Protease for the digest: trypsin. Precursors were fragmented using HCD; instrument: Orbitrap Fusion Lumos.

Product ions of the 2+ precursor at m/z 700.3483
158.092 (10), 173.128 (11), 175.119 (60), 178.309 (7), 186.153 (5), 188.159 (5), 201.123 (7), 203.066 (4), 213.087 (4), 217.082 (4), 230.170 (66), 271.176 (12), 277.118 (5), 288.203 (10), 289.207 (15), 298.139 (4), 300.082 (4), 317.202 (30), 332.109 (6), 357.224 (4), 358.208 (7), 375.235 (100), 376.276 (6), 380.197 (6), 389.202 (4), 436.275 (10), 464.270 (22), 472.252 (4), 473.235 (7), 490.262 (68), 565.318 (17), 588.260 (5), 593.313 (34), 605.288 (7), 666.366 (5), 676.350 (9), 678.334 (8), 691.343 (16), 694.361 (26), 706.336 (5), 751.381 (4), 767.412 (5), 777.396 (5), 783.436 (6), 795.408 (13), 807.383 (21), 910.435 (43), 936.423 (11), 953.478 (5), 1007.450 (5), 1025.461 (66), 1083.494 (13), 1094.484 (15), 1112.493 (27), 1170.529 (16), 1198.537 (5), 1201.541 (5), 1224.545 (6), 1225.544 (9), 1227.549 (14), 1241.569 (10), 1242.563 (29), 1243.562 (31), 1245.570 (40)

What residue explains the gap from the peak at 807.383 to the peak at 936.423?
With a residue mass of 129.043, glutamate (E) matches the gap of 129.040.

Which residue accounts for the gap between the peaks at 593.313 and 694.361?
Delta = 101.048; match: threonine (T) (residue mass 101.048).

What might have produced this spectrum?
[TMT6plex]-SFETTDDSLR
How sure: confident

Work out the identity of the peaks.
175.119 (y(1)) | 288.203 (y(2)) | 375.235 (y(3)) | 490.262 (y(4)) | 605.288 (y(5)) | 706.336 (y(6)) | 807.383 (y(7)) | 936.423 (y(8)) | 1083.494 (y(9)) | 317.202 (b(1)) | 464.270 (b(2)) | 593.313 (b(3)) | 694.361 (b(4)) | 795.408 (b(5)) | 910.435 (b(6)) | 1025.461 (b(7)) | 1112.493 (b(8)) | 158.092 (y(1)-NH3) | 271.176 (y(2)-NH3) | 357.224 (y(3)-H2O) | 358.208 (y(3)-NH3) | 472.252 (y(4)-H2O) | 473.235 (y(4)-NH3) | 588.260 (y(5)-NH3) | 676.350 (b(4)-H2O) | 777.396 (b(5)-H2O) | 1007.450 (b(7)-H2O) | 1094.484 (b(8)-H2O) | 289.207 (a(1)) | 436.275 (a(2)) | 565.318 (a(3)) | 666.366 (a(4)) | 767.412 (a(5)) | 691.343 (prec-H2O²⁺) | 173.128 (int. SL-CO) | 201.123 (int. SL) | 203.066 (int. DS) | 217.082 (int. TD) | 277.118 (int. FE) | 332.109 (int. TDD) | 230.170 (whole tag)

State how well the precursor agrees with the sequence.
Calculated m/z 700.3488 implies an error of -0.7 ppm.

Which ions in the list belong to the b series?
b1, b2, b3, b4, b5, b6, b7 and b8.

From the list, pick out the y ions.
y1, y2, y3, y4, y5, y6, y7, y8 and y9.

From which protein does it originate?
Heterogeneous nuclear ribonucleoprotein A3 (Hnrnpa3, Q8BG05), residues 43 to 52 (other genes whose proteins hold it: 1).